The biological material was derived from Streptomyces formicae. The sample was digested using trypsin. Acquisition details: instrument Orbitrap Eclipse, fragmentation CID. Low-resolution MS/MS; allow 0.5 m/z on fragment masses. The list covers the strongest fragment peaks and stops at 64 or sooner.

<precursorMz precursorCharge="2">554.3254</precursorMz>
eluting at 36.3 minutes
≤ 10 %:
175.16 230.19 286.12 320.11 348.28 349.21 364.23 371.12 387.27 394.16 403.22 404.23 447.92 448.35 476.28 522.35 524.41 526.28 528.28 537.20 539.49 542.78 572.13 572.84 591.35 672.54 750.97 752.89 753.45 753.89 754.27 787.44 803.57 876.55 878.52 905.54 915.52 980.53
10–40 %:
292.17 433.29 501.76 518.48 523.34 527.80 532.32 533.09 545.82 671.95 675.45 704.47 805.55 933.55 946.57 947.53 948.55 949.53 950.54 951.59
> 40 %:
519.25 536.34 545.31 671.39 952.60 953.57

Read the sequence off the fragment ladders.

The precursor ion at m/z 554.3254 carries charge 2+, so its neutral mass is 1106.636 Da.

y series, reading in from the C-terminus, initial value water plus a proton (19.018):
y1 175.16: +156.14 = R
y3 404.23: +229.07 = a gap consistent with D + N, or Q + T
y(n) 675.45: +271.22 = a gap consistent with D + R
Final y -> MH+: 432.19 = Q with the terminal +304.21

Beginning at a proton (1.007), read the b ions from the N-terminus:
b1 433.29: +432.28 = Q with the terminal +304.21
b3 591.35: +158.06 = a gap consistent with A + S, or G + T
b4 704.47: +113.12 = L/I
b5 805.55: +101.08 = T
b6 933.55: +128.00 = Q
Delta mass, final b ion to full peptide (MH+ minus water): 156.08 = R

Together the steps give (tmtpro)-Q<gap 158.06>LTQR, with each open stretch written as its mass. L is written for L/I.

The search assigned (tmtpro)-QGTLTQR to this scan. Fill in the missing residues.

Gap 158.06 -> GT (158.069)
The whole peptide comes to 1106.637 Da, against 1106.636 measured.

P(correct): 95%
Fragment matches:
175.16,y1
286.12,y2-NH3
387.27,y3-NH3
404.23,y3
433.29,b1
545.31,prec-H2O²⁺
591.35,b3
675.45,y6
704.47,b4
787.44,b5-H2O
805.55,b5
905.54,a6
915.52,b6-H2O
933.55,b6